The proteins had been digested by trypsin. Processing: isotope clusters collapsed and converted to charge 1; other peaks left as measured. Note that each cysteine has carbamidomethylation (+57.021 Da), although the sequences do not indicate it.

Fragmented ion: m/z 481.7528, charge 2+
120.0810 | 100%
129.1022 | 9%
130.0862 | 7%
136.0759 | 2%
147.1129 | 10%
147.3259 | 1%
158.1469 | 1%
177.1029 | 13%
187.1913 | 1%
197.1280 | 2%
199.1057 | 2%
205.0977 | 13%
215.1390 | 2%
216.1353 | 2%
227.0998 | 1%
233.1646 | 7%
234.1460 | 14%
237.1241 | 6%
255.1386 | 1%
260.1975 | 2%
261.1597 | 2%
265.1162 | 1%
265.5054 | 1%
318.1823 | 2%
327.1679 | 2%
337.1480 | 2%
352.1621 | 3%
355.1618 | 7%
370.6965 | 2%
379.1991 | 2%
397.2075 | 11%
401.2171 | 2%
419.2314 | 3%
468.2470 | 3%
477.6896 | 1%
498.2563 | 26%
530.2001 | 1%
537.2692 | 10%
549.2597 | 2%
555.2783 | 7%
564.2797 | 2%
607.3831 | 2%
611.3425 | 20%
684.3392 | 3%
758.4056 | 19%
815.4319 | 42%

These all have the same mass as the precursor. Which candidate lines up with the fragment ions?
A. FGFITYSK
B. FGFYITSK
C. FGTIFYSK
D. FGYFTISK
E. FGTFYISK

Choice A, FGFITYSK. Number of matched b and y ions: 9 for A, 7 for B, 7 for C, 5 for D and 5 for E.

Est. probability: 0.99
Explained peaks:
F immonium	120.08
y1-H2O+	129.10
y1-NH3+	130.09
Y immonium	136.08
y1+	147.11
a2+	177.10
internal-IT-H2O	197.13
b2+	205.10
internal-IT	215.14
y2-H2O+	216.14
internal-FI-CO	233.16
y2+	234.15
internal-TY-CO	237.12
internal-FI	261.16
internal-TY	265.12
internal-GFI	318.18
b3+	352.16
y6-H2O++	370.70
y3-H2O+	379.20
y3+	397.21
internal-GFIT	419.23
y4+	498.26
y5+	611.34
y6+	758.41
y7+	815.43